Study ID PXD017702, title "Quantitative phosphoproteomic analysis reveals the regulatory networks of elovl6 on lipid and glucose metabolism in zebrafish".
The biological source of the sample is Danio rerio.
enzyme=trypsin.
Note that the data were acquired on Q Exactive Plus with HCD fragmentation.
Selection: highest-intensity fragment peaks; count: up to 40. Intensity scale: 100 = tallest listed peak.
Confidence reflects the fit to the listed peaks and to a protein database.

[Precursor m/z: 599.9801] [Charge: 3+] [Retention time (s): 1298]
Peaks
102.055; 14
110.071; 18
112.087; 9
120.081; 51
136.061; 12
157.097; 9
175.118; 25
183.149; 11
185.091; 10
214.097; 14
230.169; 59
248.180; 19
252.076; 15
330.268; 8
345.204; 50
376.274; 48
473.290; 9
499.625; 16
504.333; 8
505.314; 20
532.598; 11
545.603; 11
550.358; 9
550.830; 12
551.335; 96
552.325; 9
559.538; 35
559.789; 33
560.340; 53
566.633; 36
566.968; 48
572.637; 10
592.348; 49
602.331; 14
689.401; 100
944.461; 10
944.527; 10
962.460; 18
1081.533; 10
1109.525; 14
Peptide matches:
- EDK[TMT6plex]SEGSFPSEK[TMT6plex], secure
Chemical formula: C72[13C]8H126N16[15N]2O28
Explained intensity: 44%
Bonds covered: 6 of 11
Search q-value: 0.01
Protein match: Nuclear receptor corepressor 1 isoform X1 (ncor1, A0A8M3B2M9)
Location: 1996-2007
Observed mass: 1796.918 Da
Order not fixed by the main ion series: E1-K3, S4-S7
Peak annotations: 102.055 = a1, 120.081 = immonium F, 230.169 = whole tag, 345.204 = y4 2+, 376.274 = y1, 505.314 = y2, 592.348 = y3, 602.331 = b3, 689.401 = y4, 962.460 = b7, 1081.533 = a8, 1109.525 = b8